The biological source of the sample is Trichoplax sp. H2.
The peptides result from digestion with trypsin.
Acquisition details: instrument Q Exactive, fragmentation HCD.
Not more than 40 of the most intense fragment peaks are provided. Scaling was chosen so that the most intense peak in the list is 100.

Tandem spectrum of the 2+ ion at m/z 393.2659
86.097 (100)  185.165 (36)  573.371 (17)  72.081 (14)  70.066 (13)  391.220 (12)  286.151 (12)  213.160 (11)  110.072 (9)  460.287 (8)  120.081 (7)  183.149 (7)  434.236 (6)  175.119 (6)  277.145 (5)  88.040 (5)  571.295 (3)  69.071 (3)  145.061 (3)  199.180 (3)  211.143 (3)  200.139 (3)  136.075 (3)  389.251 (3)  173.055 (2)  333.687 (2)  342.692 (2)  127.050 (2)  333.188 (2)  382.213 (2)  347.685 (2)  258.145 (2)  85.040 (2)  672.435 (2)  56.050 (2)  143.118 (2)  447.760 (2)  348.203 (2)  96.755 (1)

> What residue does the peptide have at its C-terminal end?
R = arginine.

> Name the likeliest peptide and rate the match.
1. IVLATLR (confidence 98%)

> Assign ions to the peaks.
72.08: immonium V; 86.10: immonium L/I; 175.12: y1; 185.17: a2; 213.16: b2; 389.25: y3; 460.29: y4; 573.37: y5; 672.44: y6

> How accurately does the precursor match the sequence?
The calculated m/z equals 393.2658; accordingly, the error equals +0.2 ppm.

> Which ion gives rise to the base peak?
m/z 86.097 represents immonium L/I, namely the immonium ion of leucine or isoleucine.

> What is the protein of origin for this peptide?
V-type proton ATPase subunit H (TRIADDRAFT_36227, B3S152, Trichoplax adhaerens), residues 249 to 255.